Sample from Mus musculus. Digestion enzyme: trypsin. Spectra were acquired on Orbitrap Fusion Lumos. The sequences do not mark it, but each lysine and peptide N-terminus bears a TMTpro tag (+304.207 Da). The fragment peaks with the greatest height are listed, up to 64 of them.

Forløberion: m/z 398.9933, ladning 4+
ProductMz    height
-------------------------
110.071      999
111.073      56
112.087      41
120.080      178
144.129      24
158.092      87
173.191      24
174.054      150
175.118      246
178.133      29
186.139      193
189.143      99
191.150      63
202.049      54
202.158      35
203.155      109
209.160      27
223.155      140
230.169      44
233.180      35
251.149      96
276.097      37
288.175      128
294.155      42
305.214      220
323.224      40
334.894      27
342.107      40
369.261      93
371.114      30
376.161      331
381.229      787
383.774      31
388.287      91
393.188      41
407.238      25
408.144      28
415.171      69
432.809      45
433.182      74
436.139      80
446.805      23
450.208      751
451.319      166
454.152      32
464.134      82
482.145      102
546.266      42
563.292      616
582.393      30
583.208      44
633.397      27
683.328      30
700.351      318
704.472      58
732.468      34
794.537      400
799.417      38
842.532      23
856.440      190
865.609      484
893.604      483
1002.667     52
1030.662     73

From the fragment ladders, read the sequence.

The neutral mass is 1591.944 Da for the 4+ precursor at m/z 398.9933.

y ions: C-terminus first, starting mass water plus a proton (19.018):
y1 175.118: +156.100 = R
y ion 393.188: +218.070 = a gap that may be A + M(+15.99), or M + S (this step gives no order)
y ion 450.208: +57.020 = G
y ion 563.292: +113.084 = L/I
y ion 700.351: +137.059 = H
y ion 799.417: +99.066 = V
y ion 856.440: +57.023 = G
Beyond the last y ion, up to the whole peptide (MH+): 736.51 = K(+304.21) with the terminal +304.21

b-ion ladder, read starting at the N-terminus, from a single proton (1.007):
b2 794.537: +793.530 = a gap that may be G + K(+304.21), after taking off the terminal +304.21 (this step gives no order)
b3 893.604: +99.067 = V
b4 1030.662: +137.058 = H

Sequence with mass gaps: KGVHLG(218.070 Da)R. L is written for L/I.

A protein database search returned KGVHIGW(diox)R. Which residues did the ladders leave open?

- W(diox): calculated 218.069, observed 218.070
Total: 1591.944 Da calculated, 1591.944 Da from the precursor.

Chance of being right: 90%
Fragment assignments: 110.071 imm H | 111.073 imm H 13C | 112.087 imm R-NH3 | 158.092 y1-NH3 | 175.118 y1 | 223.155 int HI-CO | 251.149 int HI | 276.097 int GW(diox) | 294.155 int GVH | 305.214 intact tag | 369.261 b1^2 | 376.161 y2-NH3 | 393.188 y2 | 407.238 int GVHI | 433.182 y3-NH3 | 450.208 y3 | 546.266 y4-NH3 | 563.292 y4 | 683.328 y5-NH3 | 700.351 y5 | 794.537 b2 | 799.417 y6 | 856.440 y7 | 865.609 a3 | 893.604 b3 | 1002.667 a4 | 1030.662 b4